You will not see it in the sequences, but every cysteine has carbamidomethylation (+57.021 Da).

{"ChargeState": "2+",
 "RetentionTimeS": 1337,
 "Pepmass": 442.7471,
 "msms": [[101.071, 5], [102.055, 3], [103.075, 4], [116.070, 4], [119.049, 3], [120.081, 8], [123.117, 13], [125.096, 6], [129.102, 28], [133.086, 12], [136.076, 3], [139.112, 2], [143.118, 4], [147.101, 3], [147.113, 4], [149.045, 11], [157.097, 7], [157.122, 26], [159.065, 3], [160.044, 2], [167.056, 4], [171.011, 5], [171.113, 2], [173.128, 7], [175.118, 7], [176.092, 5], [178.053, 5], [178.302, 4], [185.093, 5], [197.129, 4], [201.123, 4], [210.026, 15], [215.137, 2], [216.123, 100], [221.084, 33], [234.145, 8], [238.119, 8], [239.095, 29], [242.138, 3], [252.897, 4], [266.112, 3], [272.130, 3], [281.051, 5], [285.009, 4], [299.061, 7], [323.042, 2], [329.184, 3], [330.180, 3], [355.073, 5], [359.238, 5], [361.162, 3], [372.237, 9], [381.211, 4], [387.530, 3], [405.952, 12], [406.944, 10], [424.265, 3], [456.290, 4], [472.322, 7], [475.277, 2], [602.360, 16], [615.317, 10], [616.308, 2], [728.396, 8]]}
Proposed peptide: GVLSFFSK, probability 90%
PTMs: none | Elemental formula: C43H65N9O11 | Matched intensity: 14% | Protein: DNA polymerase iota (POLI, Q9UNA4) | Protein positions: 567-574 | Organism: Homo sapiens | Neutral mass: 883.480 Da | Order not fixed by the main ion series: G1-V2, S4-F5
Annotated peaks: imm F at 120.081, a2 at 129.102, y1 at 147.113, b2 at 157.097, y2 at 234.145, y3 at 381.211, y5 at 615.317, y6 at 728.396

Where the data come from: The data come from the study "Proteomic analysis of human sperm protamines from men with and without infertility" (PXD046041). Taxon: Homo sapiens. Conditions of this sample: material: sperm; extract: acid-extracted protamines, gel bands of protamine 1 and 2. Peptides were generated by digestion with trypsin. For these measurements the instrument was Orbitrap Fusion Lumos.